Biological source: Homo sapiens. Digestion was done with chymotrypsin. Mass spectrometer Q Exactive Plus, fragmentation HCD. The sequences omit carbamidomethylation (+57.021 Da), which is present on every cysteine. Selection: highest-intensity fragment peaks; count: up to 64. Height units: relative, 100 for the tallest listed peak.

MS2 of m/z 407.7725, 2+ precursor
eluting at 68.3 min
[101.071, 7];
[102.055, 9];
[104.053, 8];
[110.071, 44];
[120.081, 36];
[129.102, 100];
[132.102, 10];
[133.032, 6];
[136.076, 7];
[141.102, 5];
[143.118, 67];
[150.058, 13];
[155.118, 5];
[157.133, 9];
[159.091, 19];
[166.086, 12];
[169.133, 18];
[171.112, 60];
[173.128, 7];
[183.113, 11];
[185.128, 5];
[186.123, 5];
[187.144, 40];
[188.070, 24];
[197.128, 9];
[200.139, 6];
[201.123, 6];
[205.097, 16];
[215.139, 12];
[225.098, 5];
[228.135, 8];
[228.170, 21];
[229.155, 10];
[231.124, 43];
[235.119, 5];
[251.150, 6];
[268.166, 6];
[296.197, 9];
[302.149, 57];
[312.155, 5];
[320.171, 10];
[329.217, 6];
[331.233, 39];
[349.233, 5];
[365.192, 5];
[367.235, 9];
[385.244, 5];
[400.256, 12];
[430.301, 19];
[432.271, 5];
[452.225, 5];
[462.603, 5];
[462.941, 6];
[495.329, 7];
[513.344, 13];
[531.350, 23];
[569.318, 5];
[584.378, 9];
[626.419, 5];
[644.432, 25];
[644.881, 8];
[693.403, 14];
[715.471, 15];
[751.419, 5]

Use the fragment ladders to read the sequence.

The precursor at m/z 407.7725, charge 2+, has a neutral mass of 813.530 Da.

y series, read from the C-terminus, beginning at water plus a proton (19.018):
y1 132.102: +113.084 = L/I
y3 331.233: +199.131 = possibly A + K
y4 430.301: +99.068 = V
y5 531.350: +101.049 = T
y6 644.432: +113.082 = L/I
y7 715.471: +71.039 = A
Intact peptide (MH+) less the final y ion: 99.07 = V

From a start of one proton (1.007), the b ions read from the N-terminal end:
b2 171.112: +170.105 = possibly A + V, or G + L/I
b4 385.244: +214.132 = possibly L/I + T

From these steps alone: VALTV<gap 199.131>L. L is written for L/I.

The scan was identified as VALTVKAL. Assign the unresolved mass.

KA weighs 199.132, for the gap of 199.131.
The whole peptide comes to 813.532 Da, against 813.530 measured.

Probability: 95%
What each peak is: a2 at 143.12, b2 at 171.11, y3 at 331.23, y6 at 644.43, y5 at 531.35, y4 at 430.30, y7 at 715.47, TVKA internal at 400.26, y1 at 132.10, b4-H2O at 367.24, TVK internal at 329.22, y7-H2O++ at 349.23, b4 at 385.24, y2-H2O at 185.13, y6-H2O at 626.42